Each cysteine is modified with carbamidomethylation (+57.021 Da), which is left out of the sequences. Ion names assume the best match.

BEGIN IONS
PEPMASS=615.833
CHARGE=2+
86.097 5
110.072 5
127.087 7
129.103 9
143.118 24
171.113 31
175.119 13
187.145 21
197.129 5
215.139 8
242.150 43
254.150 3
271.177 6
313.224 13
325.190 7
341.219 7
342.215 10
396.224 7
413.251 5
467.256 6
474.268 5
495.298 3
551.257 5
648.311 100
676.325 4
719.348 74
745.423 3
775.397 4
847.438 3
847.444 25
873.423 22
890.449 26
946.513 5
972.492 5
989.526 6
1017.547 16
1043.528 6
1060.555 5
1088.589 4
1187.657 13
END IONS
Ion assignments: y1 = 175.119, y5 = 551.257, y6 = 648.311, y7 = 719.348, y8 = 890.449, y9 = 989.526, y10 = 1060.555, b2 = 171.113, b3 = 242.150, b4 = 341.219, y8-17 = 873.423, y9-17 = 972.492, y10-17 = 1043.528, b5-17 = 495.298, a2 = 143.118, a4 = 313.224, VK[Carbamyl] internal = 271.177, AVK[Carbamyl] internal = 342.215, AAVK[Carbamyl] internal = 413.251
Putative IDs:
* VAAVK[Carbamyl]APGFGDR [strong, 90%]
Modified residues: carbamylation on K5; Calculated mass: 1229.6517 Da; Backbone bonds with an ion: 7 of 11; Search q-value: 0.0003; Neutral mass: 1229.651 Da; Order not shown by the fragments: V1-A2, G8-D11

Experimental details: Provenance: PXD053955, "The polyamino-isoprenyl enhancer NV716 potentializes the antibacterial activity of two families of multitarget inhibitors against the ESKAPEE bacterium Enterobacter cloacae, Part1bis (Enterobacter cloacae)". The sample derives from Enterobacter cloacae. Sample details: strain: ATCC 23355; material: cell lysate; extract: streptavidin enrichment of click-labelled proteins. For digestion, trypsin was used. Instrument | Q Exactive Plus. The peak lists were processed by MaxQuant, which moves fragments of known charge to their 1+ m/z.